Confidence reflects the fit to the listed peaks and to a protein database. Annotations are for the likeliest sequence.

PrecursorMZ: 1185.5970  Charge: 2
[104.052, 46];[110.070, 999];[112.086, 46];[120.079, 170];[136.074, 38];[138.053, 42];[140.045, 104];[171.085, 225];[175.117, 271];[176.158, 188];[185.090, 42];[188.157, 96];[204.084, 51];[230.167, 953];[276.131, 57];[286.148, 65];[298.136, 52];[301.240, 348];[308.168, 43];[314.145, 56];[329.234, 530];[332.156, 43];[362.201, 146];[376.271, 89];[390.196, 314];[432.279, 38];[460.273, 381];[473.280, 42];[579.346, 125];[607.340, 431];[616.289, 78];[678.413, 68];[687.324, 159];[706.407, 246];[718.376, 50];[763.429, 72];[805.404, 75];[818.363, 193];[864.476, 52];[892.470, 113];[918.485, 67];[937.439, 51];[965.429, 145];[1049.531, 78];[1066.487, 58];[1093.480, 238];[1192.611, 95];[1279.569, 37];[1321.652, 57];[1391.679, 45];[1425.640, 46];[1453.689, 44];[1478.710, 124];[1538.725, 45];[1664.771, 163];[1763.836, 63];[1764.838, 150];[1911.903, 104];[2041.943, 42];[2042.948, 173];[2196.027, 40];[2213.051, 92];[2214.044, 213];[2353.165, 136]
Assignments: y1 +R = 175.12, y4 +AVQ = 473.28, y7 +GST = 718.38, y8 +S = 805.40, y9 +L = 918.49, y10 +M = 1049.53, y13 +NVE = 1391.68, y14 +S = 1478.71, y16 +GE = 1664.77, y17 +V = 1763.84, y19 +MF = 2041.94, b1 +(tmt)-V = 329.23, b2 +M = 460.27, b3 +F = 607.34, b4 +V = 706.41, b5 +G = 763.43, b6 +E = 892.47, b9 +SNV = 1192.61, b10 +E = 1321.65, y2-17 = 286.15, a1 = 301.24, a2 = 432.28, a3 = 579.35, a4 = 678.41, a6 = 864.48, Imm-M = 104.05, Imm-R-17 = 112.09, Imm-F = 120.08, cleaved tag = 230.17
Putative peptide: (tmt)-VMFVGESNVEMLSGSTAVQR
Est. probability: 99%
PTMs: a TMT 6/10/11-plex tag on the N-terminus
Elemental formula: C98[13C]4H169N26[15N]O33S2
Mass error: -5.4 ppm
Intensity explained: 51%
Bonds covered: 14 of 19
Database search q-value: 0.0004
Taxon: Nematostella vectensis
Neutral mass: 2369.179 Da
Residues the ladder does not order: N8-V9, G14-T16, A17-Q19

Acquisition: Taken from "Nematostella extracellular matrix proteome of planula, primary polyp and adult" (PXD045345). The sample is from Nematostella vectensis. The proteins had been digested by trypsin. The instrument in this experiment was Q Exactive.